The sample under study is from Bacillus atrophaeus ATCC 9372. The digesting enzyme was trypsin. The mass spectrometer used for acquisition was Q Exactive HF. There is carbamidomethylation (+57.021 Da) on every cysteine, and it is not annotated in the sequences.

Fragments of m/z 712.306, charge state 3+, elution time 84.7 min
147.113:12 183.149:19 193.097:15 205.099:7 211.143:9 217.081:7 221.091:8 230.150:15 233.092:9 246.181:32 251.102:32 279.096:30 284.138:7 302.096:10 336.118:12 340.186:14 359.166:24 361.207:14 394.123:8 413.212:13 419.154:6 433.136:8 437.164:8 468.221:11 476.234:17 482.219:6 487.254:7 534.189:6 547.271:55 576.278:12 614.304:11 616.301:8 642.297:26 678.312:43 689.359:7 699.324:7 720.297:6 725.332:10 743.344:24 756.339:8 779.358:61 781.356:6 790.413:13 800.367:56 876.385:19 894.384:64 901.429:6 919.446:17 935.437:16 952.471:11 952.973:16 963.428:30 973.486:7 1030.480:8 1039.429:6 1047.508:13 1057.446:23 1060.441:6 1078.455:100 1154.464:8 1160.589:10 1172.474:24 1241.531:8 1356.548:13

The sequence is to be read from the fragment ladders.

The neutral mass calculated from the precursor m/z 712.306 and charge 3+ is 2133.896 Da.

y series | from C-terminus | start H2O + H+ (19.018):
y1 147.113: +128.095 = K
y2 246.181: +99.068 = V
y3 361.207: +115.026 = D
y4 476.234: +115.027 = D
y5 547.271: +71.037 = A
y6 678.312: +131.041 = M
y7 779.358: +101.046 = T
y8 894.384: +115.026 = D
y9 1057.446: +163.062 = Y
y10 1172.474: +115.028 = D
From the last y ion up to MH+: 962.43 = a gap that this step does not resolve

b series | from N-terminus | start H+ (1.007):
b ion 359.166: +358.159 = a gap that this step does not resolve
b ion 642.297: +283.131 = possibly P + W (order not shown)
b ion 743.344: +101.047 = T
b ion 800.367: +57.023 = G
b ion 963.428: +163.061 = Y
b ion 1078.455: +115.027 = D
b ion 1356.548: +278.093 = possibly D + Y, or F + M, or M + M(+15.99) (order not shown)

Combined: (358.159 Da)(283.131 Da)TGYDYDTMADDVK. These steps give only the mass of each gap.

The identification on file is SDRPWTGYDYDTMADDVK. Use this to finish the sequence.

Gap 358.159 -> SDR (358.160)
Gap 283.131 -> PW (283.132)
Its calculated mass is 2133.895 Da, and the precursor gives 2133.896.

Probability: 0.99
Fragment matches:
b9 1078.46
y8 894.38
y7 779.36
b7 800.37
y5 547.27
y6 678.31
y2 246.18
int YD-28 251.10
int YD 279.10
b8 963.43
b5 642.30
b3 359.17
y10 1172.47
b6 743.34
y9 1057.45
y4 476.23
a8 935.44
int GY-28 193.10
y3 361.21
b11 1356.55
y1 147.11
int GYD 336.12
a5 614.30
int ADD 302.10
b6-18 725.33
int MADD 433.14
y10-18 1154.46
int TGYD 437.16
int GY 221.09
int DYD 394.12
int DT 217.08
int PW 284.14
y9-18 1039.43
b8(2+) 482.22
b9-18 1060.44
b12-18(2+) 720.30
Apparently also in the isolation window: TKPIEFEQLQETLYHEK (3+), giving b2 230.15, y3 413.21, y4 576.28, y5 689.36, y7 919.45, y8 1047.51, y9 1160.59